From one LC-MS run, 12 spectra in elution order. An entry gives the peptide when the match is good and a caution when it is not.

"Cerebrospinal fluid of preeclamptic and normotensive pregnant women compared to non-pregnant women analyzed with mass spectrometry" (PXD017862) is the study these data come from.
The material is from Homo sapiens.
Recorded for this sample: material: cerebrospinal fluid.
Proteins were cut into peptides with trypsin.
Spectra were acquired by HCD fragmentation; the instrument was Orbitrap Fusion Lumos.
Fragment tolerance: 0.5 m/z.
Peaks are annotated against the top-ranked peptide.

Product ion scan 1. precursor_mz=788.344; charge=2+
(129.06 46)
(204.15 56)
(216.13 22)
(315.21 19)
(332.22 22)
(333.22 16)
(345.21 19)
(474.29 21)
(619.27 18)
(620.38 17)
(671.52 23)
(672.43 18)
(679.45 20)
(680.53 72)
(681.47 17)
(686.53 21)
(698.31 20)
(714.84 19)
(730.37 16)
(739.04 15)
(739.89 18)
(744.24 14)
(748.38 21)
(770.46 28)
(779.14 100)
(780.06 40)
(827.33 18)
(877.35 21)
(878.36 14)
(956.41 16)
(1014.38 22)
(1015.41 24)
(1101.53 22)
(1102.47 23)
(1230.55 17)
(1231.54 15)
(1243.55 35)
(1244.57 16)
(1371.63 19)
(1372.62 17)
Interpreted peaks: 129.06 [y1-H2O] | 204.15 [y2] | 216.13 [b2] | 315.21 [y3-NH3] | 332.22 [y3] | 345.21 [b3] | 474.29 [b4] | 619.27 [y6] | 671.52 [y12-H2O 2+] | 680.53 [y12 2+] | 686.53 [b12 2+] | 698.31 [b6] | 714.84 [b13 2+] | 730.37 [y7-H2O] | 748.38 [y7] | 779.14 [precursor-H2O 2+] | 827.33 [b7] | 877.35 [y8] | 878.36 [y8 13C] | 956.41 [b8] | 1014.38 [y9] | 1015.41 [a9] | 1101.53 [y10] | 1230.55 [y11] | 1231.54 [y11 13C] | 1243.55 [b11] | 1244.57 [b11 13C] | 1371.63 [b12] | 1372.62 [b12 13C]
Proposed peptide: SKEESHEQ(+0.98)SAEQGK isolated at M+1, likely, 65%; alternatively SKEESHEQ(+0.98)SAEQ(+0.98)GK, long shot, 10%; alternatively SKEESHEQSAEQ(+0.98)GK isolated at M+1, long shot, 10%
Either deamidation, or the instrument picked a heavier isotope.
Protein: SPARC-like protein 1 (SPARCL1, Q14515)

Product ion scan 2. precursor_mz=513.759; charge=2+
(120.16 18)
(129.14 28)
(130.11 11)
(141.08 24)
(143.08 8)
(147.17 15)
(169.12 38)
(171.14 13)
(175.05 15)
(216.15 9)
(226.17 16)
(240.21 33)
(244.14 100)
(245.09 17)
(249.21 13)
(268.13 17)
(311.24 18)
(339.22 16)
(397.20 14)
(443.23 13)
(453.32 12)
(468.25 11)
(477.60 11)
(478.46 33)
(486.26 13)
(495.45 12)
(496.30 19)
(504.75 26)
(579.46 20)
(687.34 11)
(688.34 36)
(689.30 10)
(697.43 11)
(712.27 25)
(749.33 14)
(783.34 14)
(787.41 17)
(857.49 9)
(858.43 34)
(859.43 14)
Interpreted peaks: 129.14 [y1-H2O] | 141.08 [a2] | 147.17 [y1] | 169.12 [b2] | 226.17 [y2-H2O] | 240.21 [b3] | 244.14 [y2] | 311.24 [a4] | 339.22 [b4] | 478.46 [y9 2+] | 504.75 [precursor-H2O 2+] | 688.34 [y6] | 689.30 [y6 13C] | 783.34 [b8] | 787.41 [y7] | 858.43 [y8] | 859.43 [y8 13C]
Proposed peptide: APAVAEEN(+0.98)PK, very likely, 95%
Elemental formula: C44H71N11O17 | Protein: Insulin-like growth factor-binding protein 6 (IGFBP6, P24592)

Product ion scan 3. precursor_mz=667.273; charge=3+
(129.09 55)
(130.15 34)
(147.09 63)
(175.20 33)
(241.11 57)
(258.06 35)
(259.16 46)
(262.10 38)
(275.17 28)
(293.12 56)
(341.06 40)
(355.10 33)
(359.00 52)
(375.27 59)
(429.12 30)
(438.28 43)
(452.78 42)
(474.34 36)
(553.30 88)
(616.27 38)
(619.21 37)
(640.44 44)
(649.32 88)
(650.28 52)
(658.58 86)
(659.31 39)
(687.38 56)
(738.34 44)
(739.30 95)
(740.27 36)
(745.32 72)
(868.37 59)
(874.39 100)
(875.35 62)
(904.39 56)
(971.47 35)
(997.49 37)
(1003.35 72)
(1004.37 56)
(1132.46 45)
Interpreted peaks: 129.09 [y1-H2O] | 147.09 [y1] | 275.17 [y2] | 429.12 [b7-H2O 2+ or b7-NH3 2+] | 438.28 [y3] | 553.30 [y4] | 616.27 [b5] | 739.30 [y6] | 740.27 [y6 13C] | 745.32 [b6] | 868.37 [y7] | 874.39 [b7] | 875.35 [b7 13C] | 997.49 [y8] | 1003.35 [b8] | 1004.37 [b8 13C] | 1132.46 [b9]
Proposed peptide: SQREDEEEEEGEN(+0.98)YQK, near certain, 98%
Elemental formula: C79H118N22O39 | Protein: Secretogranin-1 (CHGB, P05060)

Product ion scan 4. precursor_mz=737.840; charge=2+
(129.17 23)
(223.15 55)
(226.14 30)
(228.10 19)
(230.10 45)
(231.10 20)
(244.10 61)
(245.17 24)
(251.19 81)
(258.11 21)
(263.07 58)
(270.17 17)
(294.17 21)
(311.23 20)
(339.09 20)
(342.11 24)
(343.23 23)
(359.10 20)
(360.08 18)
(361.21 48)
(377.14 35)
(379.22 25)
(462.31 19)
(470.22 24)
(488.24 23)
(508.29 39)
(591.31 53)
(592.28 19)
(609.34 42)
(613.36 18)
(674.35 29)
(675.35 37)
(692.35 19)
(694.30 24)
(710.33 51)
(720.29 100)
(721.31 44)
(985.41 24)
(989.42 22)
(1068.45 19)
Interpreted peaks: 226.14 [b2-H2O] | 244.10 [b2] | 263.07 [y2] | 339.09 [b3-H2O] | 359.10 [y3-H2O] | 377.14 [y3] | 710.33 [b6-H2O] | 985.41 [b8] | 989.42 [y8]
Proposed peptide: ENIEKNEQINDE, very likely, 85%
Elemental formula: C59H95N17O27 | Protein: Secretogranin-2 (SCG2, P13521) | Specificity: one end was not made by the enzyme

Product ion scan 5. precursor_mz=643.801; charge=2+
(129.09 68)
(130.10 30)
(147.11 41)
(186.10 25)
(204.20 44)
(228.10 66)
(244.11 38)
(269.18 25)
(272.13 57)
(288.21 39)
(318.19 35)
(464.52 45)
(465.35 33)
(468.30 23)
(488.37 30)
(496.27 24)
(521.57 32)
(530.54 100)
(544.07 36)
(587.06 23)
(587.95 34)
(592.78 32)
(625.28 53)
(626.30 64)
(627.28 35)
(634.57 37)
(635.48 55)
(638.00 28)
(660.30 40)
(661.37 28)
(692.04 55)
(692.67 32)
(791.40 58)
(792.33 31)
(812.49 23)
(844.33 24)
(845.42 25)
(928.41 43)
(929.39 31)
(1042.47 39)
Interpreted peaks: 129.09 [y1-H2O] | 147.11 [y1] | 186.10 [y2-H2O] | 204.20 [y2] | 228.10 [b2] | 318.19 [y3] | 468.30 [a4] | 496.27 [b4] | 530.54 [y9 2+] | 634.57 [precursor-H2O 2+] | 660.30 [y6] | 791.40 [y7] | 792.33 [y7 13C] | 812.49 [a7] | 928.41 [y8] | 929.39 [y8 13C]
Proposed peptide: LNMHMNVQ(+0.98)NGK, toss-up, 60%; alternatively LNMHMNVQN(+0.98)GK, long shot, 30%; alternatively LNMHMN(+0.98)VQNGK, long shot, 10%
The fragments leave the site open.
Protein: Amyloid-beta precursor protein (APP, P05067)

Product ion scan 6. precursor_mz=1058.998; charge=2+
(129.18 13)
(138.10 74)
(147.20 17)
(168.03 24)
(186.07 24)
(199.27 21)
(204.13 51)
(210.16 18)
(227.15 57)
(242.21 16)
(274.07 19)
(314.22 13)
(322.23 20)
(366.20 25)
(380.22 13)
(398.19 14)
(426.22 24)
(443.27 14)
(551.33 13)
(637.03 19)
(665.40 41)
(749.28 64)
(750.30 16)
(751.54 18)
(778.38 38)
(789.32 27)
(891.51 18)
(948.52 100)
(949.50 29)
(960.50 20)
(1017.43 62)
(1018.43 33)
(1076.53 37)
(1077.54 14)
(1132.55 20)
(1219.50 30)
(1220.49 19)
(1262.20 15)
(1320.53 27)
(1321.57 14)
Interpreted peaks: 129.18 [y1-H2O] | 147.20 [y1] | 199.27 [a2] | 210.16 [b2-NH3] | 227.15 [b2] | 322.23 [b3-H2O] | 749.28 [y6] | 750.30 [y6 13C] | 789.32 [y14 2+] | 960.50 [y8] | 1017.43 [y9] | 1018.43 [y9 13C] | 1132.55 [y10] | 1219.50 [y11] | 1220.49 [y11 13C] | 1320.53 [y12] | 1321.57 [y12 13C]
Proposed peptide: LLIQ(+0.98)AEQTSDGPNPC(+57.02)DMVK, toss-up, 60%; alternatively LLIQAEQ(+0.98)TSDGPNPC(+57.02)DMVK, long shot, 30%
The fragments leave the site open.
Protein: Voltage-dependent calcium channel subunit alpha-2/delta-1 (CACNA2D1, P54289)

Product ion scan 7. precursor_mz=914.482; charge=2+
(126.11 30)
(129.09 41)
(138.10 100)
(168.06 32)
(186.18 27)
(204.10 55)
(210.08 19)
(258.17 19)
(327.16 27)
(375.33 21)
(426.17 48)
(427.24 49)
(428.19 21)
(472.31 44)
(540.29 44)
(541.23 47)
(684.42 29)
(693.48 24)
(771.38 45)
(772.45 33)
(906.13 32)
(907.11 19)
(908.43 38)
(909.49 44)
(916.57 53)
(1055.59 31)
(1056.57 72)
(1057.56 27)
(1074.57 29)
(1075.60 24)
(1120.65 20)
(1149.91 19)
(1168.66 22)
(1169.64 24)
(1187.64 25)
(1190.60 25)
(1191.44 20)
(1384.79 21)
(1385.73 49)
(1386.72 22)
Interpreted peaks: 129.09 [a2] | 258.17 [b3] | 327.16 [b4-H2O] | 426.17 [b5-H2O] | 472.31 [y4] | 684.42 [y6] | 771.38 [y7] | 908.43 [y8] | 1055.59 [y9] | 1057.56 [b10] | 1168.66 [y10] | 1384.79 [y12]
Proposed peptide: GVTSVSQ(+0.98)IFHSPDLAIR, toss-up, 55%

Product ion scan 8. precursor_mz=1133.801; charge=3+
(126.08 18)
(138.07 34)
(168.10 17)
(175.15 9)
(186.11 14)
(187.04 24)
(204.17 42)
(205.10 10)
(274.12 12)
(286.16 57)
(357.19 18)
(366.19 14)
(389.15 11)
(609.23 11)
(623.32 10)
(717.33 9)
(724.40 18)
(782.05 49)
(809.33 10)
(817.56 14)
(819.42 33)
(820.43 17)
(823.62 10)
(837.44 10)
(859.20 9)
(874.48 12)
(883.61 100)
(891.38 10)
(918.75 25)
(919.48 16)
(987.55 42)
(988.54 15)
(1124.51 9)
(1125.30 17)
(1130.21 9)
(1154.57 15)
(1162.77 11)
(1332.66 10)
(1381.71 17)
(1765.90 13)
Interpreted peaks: 389.15 [b3] | 609.23 [y5] | 717.33 [y13 2+] | 819.42 [y7] | 820.43 [y7 13C] | 918.75 [y16 2+] | 987.55 [y9] | 988.54 [y9 13C] | 1162.77 [y20 2+]
Proposed peptide: VC(+57.02)ELDENN(+0.98)TPMC(+57.02)VC(+57.02)Q(+0.98)DPTSC(+57.02)PAPIGEFEK, long shot, 20%; alternatively VC(+57.02)ELDEN(+0.98)NTPMC(+57.02)VC(+57.02)Q(+0.98)DPTSC(+57.02)PAPIGEFEK, long shot, 15%
The fragments leave the site open.

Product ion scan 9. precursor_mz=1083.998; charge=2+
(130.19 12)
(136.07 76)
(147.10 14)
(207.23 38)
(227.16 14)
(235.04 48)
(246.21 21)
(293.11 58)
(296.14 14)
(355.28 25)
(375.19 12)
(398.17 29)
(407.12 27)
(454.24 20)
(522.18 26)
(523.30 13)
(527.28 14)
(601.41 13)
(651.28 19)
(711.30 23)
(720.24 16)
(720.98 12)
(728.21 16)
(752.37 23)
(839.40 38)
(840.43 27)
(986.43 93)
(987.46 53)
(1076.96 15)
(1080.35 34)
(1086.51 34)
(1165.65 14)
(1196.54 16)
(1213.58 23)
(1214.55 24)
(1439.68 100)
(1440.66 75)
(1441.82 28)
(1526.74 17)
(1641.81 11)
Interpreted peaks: 136.07 [imm. Y] | 147.10 [y1] | 207.23 [a2] | 235.04 [b2] | 246.21 [y2] | 375.19 [y3] | 398.17 [b3] | 522.18 [y4] | 527.28 [b4] | 651.28 [y5] | 711.30 [b6-NH3 or y12-H2O 2+] | 720.24 [y12 2+] | 728.21 [b6] | 752.37 [y6] | 839.40 [y7] | 986.43 [y8] | 987.46 [y8 13C] | 1196.54 [y10-NH3] | 1213.58 [y10] | 1439.68 [y12] | 1440.66 [y12 13C] | 1526.74 [y13]
Proposed peptide: AYYENSPQ(+0.98)QVFSTEFEVK, toss-up, 45%; alternatively AYYENSPQQ(+0.98)VFSTEFEVK, long shot, 30%
The fragments leave the site open.

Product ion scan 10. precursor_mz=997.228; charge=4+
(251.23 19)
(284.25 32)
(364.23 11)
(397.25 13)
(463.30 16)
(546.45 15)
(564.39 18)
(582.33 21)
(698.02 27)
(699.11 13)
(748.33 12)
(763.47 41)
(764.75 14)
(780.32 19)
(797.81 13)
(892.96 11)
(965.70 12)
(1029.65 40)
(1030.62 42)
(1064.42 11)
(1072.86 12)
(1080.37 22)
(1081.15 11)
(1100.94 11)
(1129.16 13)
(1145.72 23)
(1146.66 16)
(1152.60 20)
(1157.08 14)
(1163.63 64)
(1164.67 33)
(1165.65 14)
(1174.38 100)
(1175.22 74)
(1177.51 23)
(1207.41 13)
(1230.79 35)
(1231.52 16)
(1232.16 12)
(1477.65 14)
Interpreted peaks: 251.23 [b2] | 364.23 [b3] | 463.30 [b4] | 546.45 [b5-H2O] | 564.39 [b5] | 698.02 [b13 2+] | 748.33 [b7] | 763.47 [b14 2+] | 965.70 [b9] | 1029.65 [y17 2+] | 1064.42 [y8] | 1080.37 [y18 2+] | 1145.72 [y19 2+] | 1174.38 [y20 2+] | 1177.51 [y9] | 1230.79 [y21 2+] | 1477.65 [y11]
Proposed peptide: HLIVTPSGC(+57.02)GEQ(+0.98)NMIGMTPTVIAVHYLDETEQWEK isolated at M+1, very likely, 90%
Elemental formula: C174H270N44O57S3 | Protein: Complement C3 (C3, P01024)

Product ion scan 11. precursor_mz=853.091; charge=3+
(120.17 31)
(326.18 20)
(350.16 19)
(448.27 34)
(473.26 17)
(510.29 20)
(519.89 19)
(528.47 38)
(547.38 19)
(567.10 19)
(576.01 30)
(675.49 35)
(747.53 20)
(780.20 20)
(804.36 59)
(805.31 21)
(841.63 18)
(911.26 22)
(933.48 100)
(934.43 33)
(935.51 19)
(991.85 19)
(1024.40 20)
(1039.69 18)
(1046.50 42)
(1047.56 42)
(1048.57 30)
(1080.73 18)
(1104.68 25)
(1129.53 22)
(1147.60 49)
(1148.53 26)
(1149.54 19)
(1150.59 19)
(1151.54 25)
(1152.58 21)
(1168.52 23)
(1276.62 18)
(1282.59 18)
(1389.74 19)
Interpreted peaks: 120.17 [imm. F] | 448.27 [y4] | 528.47 [b9 2+] | 547.38 [y5] | 675.49 [y6] | 747.53 [b13-H2O 2+] | 804.36 [y7] | 805.31 [y7 13C] | 933.48 [y8] | 934.43 [y8 13C] | 1046.50 [y9] | 1129.53 [y10-H2O] | 1147.60 [y10] | 1148.53 [y10 13C] | 1151.54 [b10-NH3] | 1152.58 [b10-NH3 13C] | 1168.52 [b10] | 1276.62 [y11] | 1389.74 [y12]
Proposed peptide: QALNEHFQSILQ(+0.98)TLEEQVSGER, toss-up, 60%; alternatively QALN(+0.98)EHFQSILQTLEEQVSGER, long shot, 10%; alternatively QALNEHFQ(+0.98)SILQTLEEQVSGER, long shot, 5%; alternatively Q(+0.98)ALNEHFQSILQTLEEQVSGER, long shot, 5%
The fragments leave the site open.

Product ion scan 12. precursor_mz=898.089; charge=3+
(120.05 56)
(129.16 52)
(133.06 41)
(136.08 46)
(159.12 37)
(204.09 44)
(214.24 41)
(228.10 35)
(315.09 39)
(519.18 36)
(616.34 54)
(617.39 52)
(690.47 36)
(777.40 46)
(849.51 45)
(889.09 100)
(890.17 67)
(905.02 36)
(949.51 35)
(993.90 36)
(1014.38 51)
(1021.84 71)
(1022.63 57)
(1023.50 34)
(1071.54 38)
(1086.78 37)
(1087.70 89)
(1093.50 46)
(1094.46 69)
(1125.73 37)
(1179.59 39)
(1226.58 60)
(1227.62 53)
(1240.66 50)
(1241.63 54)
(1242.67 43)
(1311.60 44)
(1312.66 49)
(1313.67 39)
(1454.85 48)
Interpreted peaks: 120.05 [imm. F] | 129.16 [y1-H2O] | 136.08 [imm. Y] | 159.12 [b2] | 204.09 [y2] | 519.18 [b5] | 616.34 [y5] | 1021.84 [y19 2+] | 1093.50 [y9] | 1240.66 [y10] | 1311.60 [y11]
Proposed peptide: TGC(+57.02)SLMGASVDSTLAFNTYVHFQGK isolated at M+1, very likely, 85%
Elemental formula: C117H179N31O38S2 | Protein: Angiotensinogen (AGT, P01019)